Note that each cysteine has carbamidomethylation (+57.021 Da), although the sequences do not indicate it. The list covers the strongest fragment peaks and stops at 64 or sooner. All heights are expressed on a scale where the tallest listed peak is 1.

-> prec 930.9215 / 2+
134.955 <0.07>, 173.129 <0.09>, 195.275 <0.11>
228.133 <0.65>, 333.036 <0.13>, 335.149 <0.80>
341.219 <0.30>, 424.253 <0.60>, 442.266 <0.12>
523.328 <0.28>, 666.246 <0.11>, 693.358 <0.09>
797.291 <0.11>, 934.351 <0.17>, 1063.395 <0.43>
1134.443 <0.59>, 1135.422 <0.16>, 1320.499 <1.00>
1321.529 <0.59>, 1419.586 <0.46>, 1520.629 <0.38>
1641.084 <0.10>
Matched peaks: 335.149 = y2, 666.246 = y5, 797.291 = y6, 934.351 = y7, 1063.395 = y8, 1134.443 = y9, 1320.499 = y10, 1419.586 = y11, 1520.629 = y12, 228.133 = b2, 341.219 = b3, 442.266 = b4, 424.253 = b4-H2O, 523.328 = b5-H2O
Best hit: [+43.0058]-ALLTVWAEHMSEDCR (confidence 85%)
Modified residues: carbamylation on the N-terminus; Elemental formula: C78H121N23O26S2; Theoretical neutral mass: 1859.8295 Da; Share of listed intensity explained: 82%; Backbone bonds with an ion: 10 of 14

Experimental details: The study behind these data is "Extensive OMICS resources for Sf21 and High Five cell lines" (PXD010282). Organisms in this study: Spodoptera frugiperda and Trichoplusia ni. Conditions of this sample: strain: High Five; material: cells; extract: tryptic peptides, high pH reversed-phase prefractionated; method: MaxQuant Andromeda peak list, HCD FTMS. Proteolysis was carried out with trypsin. Multiply charged fragments may be listed at their singly charged m/z, since the data were charge-deconvoluted.